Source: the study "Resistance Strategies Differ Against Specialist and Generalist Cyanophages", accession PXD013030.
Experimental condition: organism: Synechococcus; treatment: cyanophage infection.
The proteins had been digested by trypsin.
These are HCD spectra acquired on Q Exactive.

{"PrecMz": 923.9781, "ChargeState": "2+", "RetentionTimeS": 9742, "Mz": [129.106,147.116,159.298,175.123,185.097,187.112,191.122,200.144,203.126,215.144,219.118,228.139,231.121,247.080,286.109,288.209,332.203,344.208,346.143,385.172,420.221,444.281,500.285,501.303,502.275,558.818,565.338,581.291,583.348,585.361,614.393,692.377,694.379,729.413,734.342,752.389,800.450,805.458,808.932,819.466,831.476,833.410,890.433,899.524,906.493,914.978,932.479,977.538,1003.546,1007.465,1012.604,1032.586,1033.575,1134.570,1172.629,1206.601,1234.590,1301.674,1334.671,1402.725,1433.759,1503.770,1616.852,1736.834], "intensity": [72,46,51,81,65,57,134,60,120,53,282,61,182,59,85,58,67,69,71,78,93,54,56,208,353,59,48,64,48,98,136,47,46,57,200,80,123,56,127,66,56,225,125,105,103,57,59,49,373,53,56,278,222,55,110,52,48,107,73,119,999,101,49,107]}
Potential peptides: {"MVLTTEC[Carbamidomethyl]IVADLPEKK": "90%"}
Molecular formula: C80H139N19O26S2
Monoisotopic mass: 1845.9580 Da
Intensity explained: 20%
Backbone bonds with an ion: 11 of 15
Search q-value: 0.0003
Observed mass: 1845.942 Da
Order not shown by the fragments: M1-V2, P13-K16
Fragment annotation:
  501.303 y4
  614.393 y5
  808.932 y14++
  800.450 y7
  1402.725 y12
  1172.629 y10
  1301.674 y11
  899.524 y8
  1503.770 y13
  752.389 y13++
  729.413 y6
  914.978 precursor-H2O++
  1012.604 y9
  1616.852 y14